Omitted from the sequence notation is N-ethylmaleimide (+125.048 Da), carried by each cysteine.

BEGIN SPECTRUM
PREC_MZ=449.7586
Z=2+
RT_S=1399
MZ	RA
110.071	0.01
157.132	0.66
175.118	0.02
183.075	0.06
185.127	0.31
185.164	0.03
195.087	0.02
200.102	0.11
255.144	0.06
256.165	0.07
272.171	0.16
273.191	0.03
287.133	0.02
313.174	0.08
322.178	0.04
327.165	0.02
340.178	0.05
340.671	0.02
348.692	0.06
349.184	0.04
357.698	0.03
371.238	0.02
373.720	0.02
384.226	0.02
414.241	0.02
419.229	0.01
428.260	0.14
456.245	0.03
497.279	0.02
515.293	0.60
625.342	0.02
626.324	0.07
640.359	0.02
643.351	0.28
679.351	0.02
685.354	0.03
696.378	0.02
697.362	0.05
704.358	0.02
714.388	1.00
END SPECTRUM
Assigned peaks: y1 +R = 175.118; y2 +P = 272.171; y3 +V = 371.238; y4 +G = 428.260; y5 +S = 515.293; y6 +Q = 643.351; y6^2 = 322.178; y7 +A = 714.388; y7^2 = 357.698; y8^2 +I = 414.241; b2 +AI = 185.127; b3 +A = 256.165; b4 +Q = 384.226; y2-NH3 = 255.144; y5-H2O = 497.279; y6-H2O = 625.342; y6-NH3 = 626.324; y6-H2O^2 = 313.174; y7-H2O = 696.378; y7-NH3 = 697.362; y7-H2O^2 = 348.692; y7-NH3^2 = 349.184; a2 = 157.132; internal AQ = 200.102; internal AQS = 287.133
Assignment: AIAQSGVPR, probability 99%
Modifications: none; Calculated mass: 897.5032 Da; Explained intensity: 91%; Precursor neutral mass: 897.503 Da; Stretches of unproven order: none

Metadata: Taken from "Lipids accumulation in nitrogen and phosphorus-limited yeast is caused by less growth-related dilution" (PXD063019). The study covers Yarrowia lipolytica and Rhodotorula toruloides. Sample details: strain: IFO0880; material: cells; method: label-free data-dependent acquisition, Orbitrap Fusion Lumos. The protease used was trypsin. Tandem mass spectra were obtained by HCD.